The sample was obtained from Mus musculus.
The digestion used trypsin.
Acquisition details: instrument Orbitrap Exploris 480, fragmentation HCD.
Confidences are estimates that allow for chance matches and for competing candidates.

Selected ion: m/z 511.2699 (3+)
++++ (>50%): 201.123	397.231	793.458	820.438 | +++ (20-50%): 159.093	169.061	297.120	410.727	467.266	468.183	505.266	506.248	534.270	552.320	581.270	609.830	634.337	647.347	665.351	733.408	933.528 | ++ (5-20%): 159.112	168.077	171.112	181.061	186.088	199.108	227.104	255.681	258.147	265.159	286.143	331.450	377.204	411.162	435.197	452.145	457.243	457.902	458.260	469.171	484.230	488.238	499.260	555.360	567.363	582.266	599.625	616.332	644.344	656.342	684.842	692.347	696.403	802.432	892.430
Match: QGQDGLLSVKETEK, very high, 99%
Modified residues: none
Molecular formula: C64H110N18O25
Calculated monoisotopic mass: 1530.7890 Da
Error: -0.7 ppm
Bond coverage: 9 of 13
Protein match: Endoplasmic reticulum resident protein 29 (Erp29, P57759)
Location: 185-198
Residues the ladder does not order: Q1-G2, G5-L6, T12-K14
Fragment ions: 201.123 internal LS, 820.438 y7, 581.270 b6-H2O, 634.337 y5, 467.266 y8++, 933.528 y8, 505.266 parent-H2O+++, 169.061 b2-NH3, 552.320 y10++, 410.727 y7++, 297.120 b3-NH3, 506.248 y4, 733.408 y6, 665.351 y12-NH3++, 468.183 b5-H2O, 609.830 y11++, 186.088 b2, 377.204 y3, 286.143 internal DGL, 469.171 b5-NH3, 616.332 y5-H2O, 802.432 y7-H2O, 684.842 b13-NH3++, 458.260 y8-H2O++, 258.147 y2-H2O, 411.162 b4-H2O, 168.077 b2-H2O, 488.238 y4-H2O, 171.112 internal GL